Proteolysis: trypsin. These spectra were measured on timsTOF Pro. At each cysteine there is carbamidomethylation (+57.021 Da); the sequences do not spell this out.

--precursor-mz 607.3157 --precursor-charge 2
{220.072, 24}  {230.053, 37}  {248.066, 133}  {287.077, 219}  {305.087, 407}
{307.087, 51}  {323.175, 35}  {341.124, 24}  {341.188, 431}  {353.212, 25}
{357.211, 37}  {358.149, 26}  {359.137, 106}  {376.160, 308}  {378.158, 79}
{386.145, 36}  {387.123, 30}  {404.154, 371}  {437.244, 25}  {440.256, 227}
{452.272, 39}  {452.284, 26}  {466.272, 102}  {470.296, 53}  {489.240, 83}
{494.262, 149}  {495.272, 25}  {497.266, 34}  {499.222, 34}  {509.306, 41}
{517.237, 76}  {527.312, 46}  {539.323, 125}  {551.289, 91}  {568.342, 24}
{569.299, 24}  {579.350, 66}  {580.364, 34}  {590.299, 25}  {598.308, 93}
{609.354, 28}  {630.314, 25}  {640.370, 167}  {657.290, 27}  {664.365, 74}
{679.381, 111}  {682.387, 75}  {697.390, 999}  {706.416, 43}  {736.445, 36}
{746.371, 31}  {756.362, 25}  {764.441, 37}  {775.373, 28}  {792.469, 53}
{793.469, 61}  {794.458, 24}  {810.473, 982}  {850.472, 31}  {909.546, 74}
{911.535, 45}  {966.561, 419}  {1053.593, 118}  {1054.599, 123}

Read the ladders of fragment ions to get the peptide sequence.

Converting the precursor at m/z 607.3157 (2+) to neutral mass gives 1212.617 Da.

Starting from water plus a proton (19.018), the y series reads from the C-terminus:
y(n) 341.188: +322.170 = a gap that this step does not resolve
y(n) 440.256: +99.068 = V
y(n) 539.323: +99.067 = V
y(n) 640.370: +101.047 = T
y(n) 697.390: +57.020 = G
y(n) 810.473: +113.083 = L/I
y(n) 909.546: +99.073 = V
y(n) 966.561: +57.015 = G
y(n) 1053.593: +87.032 = S
From the last y ion to the whole peptide (MH+): 160.03 = C(+57.02)

Beginning at a proton (1.007), read the b ions from the N-terminus:
b2 248.066: +247.059 = a gap, perhaps C(+57.02) + S
b3 305.087: +57.021 = G
b4 404.154: +99.067 = V
b5 517.237: +113.083 = L/I

Putting the steps together: CSGVLGTVV<322.170>. This is not a full sequence. L = Leu or Ile.

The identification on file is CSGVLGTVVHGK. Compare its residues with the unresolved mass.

HGK weighs 322.175, for the gap of 322.170.
Calculated mass 1212.628 Da; observed 1212.617 Da.

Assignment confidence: 99%
Fragment annotation:
a2: 220.072
b2-H2O: 230.053
b2: 248.066
b3-H2O: 287.077
b3: 305.087
y3: 341.188
int(SGVL): 357.211
a4: 376.160
b4-H2O: 386.145
b4: 404.154
int(TVVH): 437.244
y4: 440.256
a5: 489.240
b5-H2O: 499.222
b5: 517.237
y5: 539.323
p-H2O++: 598.308
y6: 640.370
b7-H2O: 657.290
y7-H2O: 679.381
y7: 697.390
b8-H2O: 756.362
y8-H2O: 792.469
y8: 810.473
y9: 909.546
y10: 966.561
y11: 1053.593
y11 iso1: 1054.599